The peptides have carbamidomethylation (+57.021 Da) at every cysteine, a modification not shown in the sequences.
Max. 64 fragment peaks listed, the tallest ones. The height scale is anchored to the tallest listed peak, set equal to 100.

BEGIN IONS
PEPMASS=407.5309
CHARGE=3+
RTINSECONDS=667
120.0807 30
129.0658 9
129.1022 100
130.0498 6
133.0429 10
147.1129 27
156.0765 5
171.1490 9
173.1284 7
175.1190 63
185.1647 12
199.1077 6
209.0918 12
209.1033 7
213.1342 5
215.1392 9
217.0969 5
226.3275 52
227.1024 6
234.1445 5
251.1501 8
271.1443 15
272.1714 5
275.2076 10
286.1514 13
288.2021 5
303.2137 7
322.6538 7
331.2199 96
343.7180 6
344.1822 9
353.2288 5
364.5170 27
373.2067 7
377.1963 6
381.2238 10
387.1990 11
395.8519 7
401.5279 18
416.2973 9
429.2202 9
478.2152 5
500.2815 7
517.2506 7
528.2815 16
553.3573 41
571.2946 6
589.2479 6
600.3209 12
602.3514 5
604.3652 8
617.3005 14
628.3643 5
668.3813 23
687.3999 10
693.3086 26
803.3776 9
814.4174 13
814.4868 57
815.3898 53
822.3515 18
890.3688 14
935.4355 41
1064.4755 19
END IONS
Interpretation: ERLESCDRR 99%
Chemical formula: C46H81N19O18S
Mass error: -1.6 ppm
Matched intensity: 35%
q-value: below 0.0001
Precursor neutral mass: 1219.571 Da
Order taken from the database: S5-D7
Peak identities: immonium C(cam) 133.0429, y1 175.1190, b2 286.1514, y2 331.2199, y8+++ 364.5170, b3-H2O 381.2238, parent-H2O+++ 401.5279, y3-NH3 429.2202, a4 500.2815, b4 528.2815, y4-NH3 589.2479, y5 693.3086, y6 822.3515, b7 890.3688, y7 935.4355

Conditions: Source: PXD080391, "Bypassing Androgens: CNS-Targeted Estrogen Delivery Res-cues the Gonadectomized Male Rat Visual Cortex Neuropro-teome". Sample source (organism): Rattus norvegicus. The digestion used trypsin. MS/MS acquired on Orbitrap Exploris 480.